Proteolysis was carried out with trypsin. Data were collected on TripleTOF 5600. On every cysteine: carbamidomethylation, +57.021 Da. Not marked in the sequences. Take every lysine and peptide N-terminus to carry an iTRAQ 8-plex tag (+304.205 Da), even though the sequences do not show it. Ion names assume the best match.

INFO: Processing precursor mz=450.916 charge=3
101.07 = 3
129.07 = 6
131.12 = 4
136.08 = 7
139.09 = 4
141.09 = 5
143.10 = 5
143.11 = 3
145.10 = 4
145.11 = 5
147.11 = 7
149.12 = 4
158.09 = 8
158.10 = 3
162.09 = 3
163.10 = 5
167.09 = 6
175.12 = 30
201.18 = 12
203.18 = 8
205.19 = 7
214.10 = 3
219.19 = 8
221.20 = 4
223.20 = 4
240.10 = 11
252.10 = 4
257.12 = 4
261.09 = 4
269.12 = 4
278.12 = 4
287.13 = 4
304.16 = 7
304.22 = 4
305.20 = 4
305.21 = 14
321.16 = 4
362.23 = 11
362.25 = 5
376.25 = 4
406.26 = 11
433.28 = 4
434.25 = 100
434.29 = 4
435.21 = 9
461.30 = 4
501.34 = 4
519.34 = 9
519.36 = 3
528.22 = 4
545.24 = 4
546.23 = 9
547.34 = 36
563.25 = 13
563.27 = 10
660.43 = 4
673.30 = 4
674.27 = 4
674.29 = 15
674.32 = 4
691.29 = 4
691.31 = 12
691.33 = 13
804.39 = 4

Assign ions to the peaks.
101.07  immonium Q
158.09  y1-NH3
175.12  y1
257.12  internal-QQ
261.09  internal-ME
287.13  y2-NH3
304.16  y2
406.26  a1
434.25  b1
435.21  y3
519.34  a2
545.24  y4-H2O
546.23  y4-NH3
547.34  b2
563.25  y4
660.43  b3
673.30  y5-H2O
674.29  y5-NH3
691.31  y5
804.39  y6

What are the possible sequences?
ELLQQMER
Assignment confidence: 99%